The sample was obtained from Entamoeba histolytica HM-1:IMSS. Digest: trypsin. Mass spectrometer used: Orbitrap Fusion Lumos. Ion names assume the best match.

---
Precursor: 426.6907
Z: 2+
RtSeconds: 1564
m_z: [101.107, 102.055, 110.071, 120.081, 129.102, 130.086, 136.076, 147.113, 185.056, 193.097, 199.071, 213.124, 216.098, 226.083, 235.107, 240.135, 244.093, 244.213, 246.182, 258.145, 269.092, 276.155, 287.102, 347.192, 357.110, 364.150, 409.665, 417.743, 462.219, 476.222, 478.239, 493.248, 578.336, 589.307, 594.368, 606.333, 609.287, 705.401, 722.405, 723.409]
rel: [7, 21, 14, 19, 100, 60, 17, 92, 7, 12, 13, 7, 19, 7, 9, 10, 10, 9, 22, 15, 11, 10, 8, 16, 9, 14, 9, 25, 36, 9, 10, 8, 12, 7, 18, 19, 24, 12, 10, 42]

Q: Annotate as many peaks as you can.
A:
147.113,y1
276.155,y2
347.192,y3
462.219,y4
609.287,y5
244.093,b2
129.102,y1-H2O
130.086,y1-NH3
258.145,y2-H2O
226.083,b2-H2O
216.098,a2
101.107,imm K
102.055,imm E
120.081,imm F

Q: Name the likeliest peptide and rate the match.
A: NEFDAEK - secure

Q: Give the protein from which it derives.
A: Rab family GTPase (EHI_005460, A0A8U0WP83), residues 32 to 38.

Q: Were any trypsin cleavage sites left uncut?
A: The peptide contains none.